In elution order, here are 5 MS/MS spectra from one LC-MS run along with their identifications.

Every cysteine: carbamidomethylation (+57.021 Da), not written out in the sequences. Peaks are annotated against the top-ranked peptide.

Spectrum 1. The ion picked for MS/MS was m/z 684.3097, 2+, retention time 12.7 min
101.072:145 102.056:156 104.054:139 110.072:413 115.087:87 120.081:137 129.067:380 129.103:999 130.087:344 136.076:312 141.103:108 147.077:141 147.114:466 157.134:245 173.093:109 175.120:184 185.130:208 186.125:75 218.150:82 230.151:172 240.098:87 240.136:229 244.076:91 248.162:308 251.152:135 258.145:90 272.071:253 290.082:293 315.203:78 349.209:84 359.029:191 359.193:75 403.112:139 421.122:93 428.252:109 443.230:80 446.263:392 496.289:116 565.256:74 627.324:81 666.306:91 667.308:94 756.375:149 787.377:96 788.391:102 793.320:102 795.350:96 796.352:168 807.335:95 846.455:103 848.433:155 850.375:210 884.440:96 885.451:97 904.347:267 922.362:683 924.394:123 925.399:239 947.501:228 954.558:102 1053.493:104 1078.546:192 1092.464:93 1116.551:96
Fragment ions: 147.114 (y1), 248.162 (y2), 349.209 (y3), 446.263 (y4), 848.433 (y7), 947.501 (y8), 1078.546 (y9), 290.082 (b2), 421.122 (b3), 807.335 (b6), 922.362 (b7), 129.103 (y1-H2O), 130.087 (y1-NH3), 230.151 (y2-H2O), 428.252 (y4-H2O), 272.071 (b2-H2O), 403.112 (b3-H2O), 904.347 (b7-H2O), 102.056 (a1), 104.054 (immonium M)
Best candidate: ECMVMRDPTTK
Confidence: high
Mass error: +0.4 ppm
Protein: RNA-binding protein Musashi homolog 2 (MSI2, Q96DH6)
Order not fixed by the main ion series: E1-C2, M5-R6

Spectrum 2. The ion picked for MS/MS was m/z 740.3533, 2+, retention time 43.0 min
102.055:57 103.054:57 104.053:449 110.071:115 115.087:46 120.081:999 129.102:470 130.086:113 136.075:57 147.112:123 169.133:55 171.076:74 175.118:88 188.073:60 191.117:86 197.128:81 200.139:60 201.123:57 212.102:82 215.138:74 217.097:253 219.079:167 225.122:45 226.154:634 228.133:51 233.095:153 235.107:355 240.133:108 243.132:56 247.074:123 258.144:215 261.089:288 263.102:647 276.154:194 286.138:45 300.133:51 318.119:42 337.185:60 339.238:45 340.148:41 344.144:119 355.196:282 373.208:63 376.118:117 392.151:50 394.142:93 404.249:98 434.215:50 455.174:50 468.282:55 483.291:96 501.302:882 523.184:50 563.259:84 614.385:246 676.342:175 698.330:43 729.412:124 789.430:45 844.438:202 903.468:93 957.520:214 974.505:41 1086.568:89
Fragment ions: 147.112 (y1), 276.154 (y2), 404.249 (y3), 501.302 (y4), 614.385 (y5), 729.412 (y6), 844.438 (y7), 957.520 (y8), 1086.568 (y9), 263.102 (b2), 394.142 (b3), 523.184 (b4), 129.102 (y1-H2O), 130.086 (y1-NH3), 258.144 (y2-H2O), 483.291 (y4-H2O), 235.107 (a2), 215.138 (int. EL-CO), 219.079 (int. DM-CO), 225.122 (int. EL-H2O), 226.154 (int. PK), 233.095 (int. ME-CO), 243.132 (int. EL), 247.074 (int. DM), 261.089 (int. ME), 337.185 (int. PKE-H2O), 339.238 (int. LPK), 344.144 (int. LDD), 355.196 (int. PKE), 376.118 (int. DME), 468.282 (int. LPKE), 102.055 (immonium E), 104.053 (immonium M), 120.081 (immonium F)
Best candidate: FDMELDDLPKEK
Confidence: high
Mass error: -2.9 ppm
Protein: Mitogen-activated protein kinase 1 (MAPK1, P28482)
Order not fixed by the main ion series: F1-D2
Another precursor seems to contribute: EGGPNPEHNSNLANILEVCR [z=3] - 175.118 (y1), 434.215 (y3), 563.259 (y4), 676.342 (y5), 789.430 (y6), 903.468 (y7), 974.505 (y8)

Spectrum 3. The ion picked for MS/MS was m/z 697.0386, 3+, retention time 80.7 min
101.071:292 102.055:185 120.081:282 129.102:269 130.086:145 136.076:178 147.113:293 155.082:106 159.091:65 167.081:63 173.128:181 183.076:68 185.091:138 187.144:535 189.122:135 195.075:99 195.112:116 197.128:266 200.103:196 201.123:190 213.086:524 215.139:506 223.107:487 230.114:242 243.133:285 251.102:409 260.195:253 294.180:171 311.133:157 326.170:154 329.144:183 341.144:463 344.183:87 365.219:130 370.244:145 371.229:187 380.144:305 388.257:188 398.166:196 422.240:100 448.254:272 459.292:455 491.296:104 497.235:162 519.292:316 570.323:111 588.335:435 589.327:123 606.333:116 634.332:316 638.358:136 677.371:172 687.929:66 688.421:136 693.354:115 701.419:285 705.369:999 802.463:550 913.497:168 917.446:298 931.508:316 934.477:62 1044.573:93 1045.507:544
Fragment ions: 147.113 (y1), 260.195 (y2), 388.257 (y3), 459.292 (y4), 588.335 (y5), 701.419 (y6), 802.463 (y7), 931.508 (y8), 634.332 (b6), 705.369 (b7), 917.446 (b9), 1045.507 (b10), 129.102 (y1-H2O), 130.086 (y1-NH3), 370.244 (y3-H2O), 371.229 (y3-NH3), 570.323 (y5-H2O), 913.497 (y8-H2O), 677.371 (a7), 294.180 (int. PPV), 311.133 (int. EAQ-H2O), 326.170 (int. LET-H2O), 329.144 (int. EAQ), 341.144 (int. PDQ), 344.183 (int. LET), 365.219 (int. PPVA), 448.254 (int. PGPPV), 519.292 (int. PGPPVA), 101.071 (immonium Q), 102.055 (immonium E), 159.091 (immonium W)
Best candidate: WPGPPVAPDQLETLEAQLK
Confidence: high
Mass error: +2.3 ppm
Protein: Paladin (PALD1, Q9ULE6)
Order not fixed by the main ion series: W1-V6, P8-D9

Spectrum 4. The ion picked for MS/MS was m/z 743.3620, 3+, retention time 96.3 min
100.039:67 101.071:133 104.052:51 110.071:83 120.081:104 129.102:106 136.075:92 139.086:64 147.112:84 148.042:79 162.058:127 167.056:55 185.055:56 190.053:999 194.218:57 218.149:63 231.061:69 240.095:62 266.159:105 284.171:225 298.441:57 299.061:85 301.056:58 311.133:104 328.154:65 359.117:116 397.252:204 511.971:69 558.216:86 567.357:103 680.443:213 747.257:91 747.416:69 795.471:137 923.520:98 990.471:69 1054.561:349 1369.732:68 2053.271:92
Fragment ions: 147.112 (y1), 284.171 (y2), 397.252 (y3), 567.357 (y5), 680.443 (y6), 795.471 (y7), 923.520 (y8), 1054.561 (y9), 190.053 (b1), 747.257 (b6), 129.102 (y1-H2O), 266.159 (y2-H2O), 162.058 (a1), 231.061 (int. DD), 359.117 (int. DDQ), 101.071 (immonium Q), 104.052 (immonium M), 110.071 (immonium H)
Best candidate: (+42.01)-M(+15.99)DDQQALNSIMQDLAVLHK
Confidence: high
Mass error: +1.3 ppm
Protein: Mitogen-activated protein kinase kinase kinase 2 (MAP3K2, Q9Y2U5)
Order not fixed by the main ion series: D2-A6, L7-I10, A15-V16

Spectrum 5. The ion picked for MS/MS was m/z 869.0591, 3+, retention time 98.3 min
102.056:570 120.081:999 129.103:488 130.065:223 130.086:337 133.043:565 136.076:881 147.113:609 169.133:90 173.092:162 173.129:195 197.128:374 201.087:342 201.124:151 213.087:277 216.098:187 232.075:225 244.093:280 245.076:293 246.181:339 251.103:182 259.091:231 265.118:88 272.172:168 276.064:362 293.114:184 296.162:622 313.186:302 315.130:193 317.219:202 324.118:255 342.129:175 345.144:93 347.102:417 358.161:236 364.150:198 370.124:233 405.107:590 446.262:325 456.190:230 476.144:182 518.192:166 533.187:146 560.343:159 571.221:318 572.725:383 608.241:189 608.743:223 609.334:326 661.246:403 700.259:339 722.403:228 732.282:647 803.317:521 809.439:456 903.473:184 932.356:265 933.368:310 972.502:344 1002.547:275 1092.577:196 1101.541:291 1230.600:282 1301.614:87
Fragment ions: 147.113 (y1), 246.181 (y2), 317.219 (y3), 446.262 (y4), 609.334 (y5), 722.403 (y6), 809.439 (y7), 972.502 (y8), 1101.541 (y9), 1230.600 (y10), 1301.614 (y11), 296.162 (b3), 456.190 (b4), 571.221 (b5), 700.259 (b6), 129.103 (y1-H2O), 130.086 (y1-NH3), 197.128 (a2), 315.130 (int. NEA), 347.102 (int. ACD), 358.161 (int. DEL), 364.150 (int. YEA), 405.107 (int. CDE), 476.144 (int. ACDE), 518.192 (int. CDEL), 102.056 (immonium E), 120.081 (immonium F), 133.043 (immonium C(cam)), 136.076 (immonium Y)
Best candidate: (-17.03)-QIACDELFTNEAEEYSLYEAVK
Confidence: high
Mass error: -0.9 ppm
Protein: Ubiquitin thioesterase otulin (OTULIN, Q96BN8)
Order not fixed by the main ion series: Q1-A3, L7-E11

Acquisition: The sample was taken from Homo sapiens. Cytoplasmic protein fraction of SW480 cells; shotgun bottom-up proteomics on a Q Exactive. Recorded for this sample: strain: SW480; material: cells; health: colon carcinoma; treatment: KP1339; extract: cytoplasmic fraction; method: Q Exactive shotgun proteomics. The digestion used trypsin. The fragmentation method was HCD.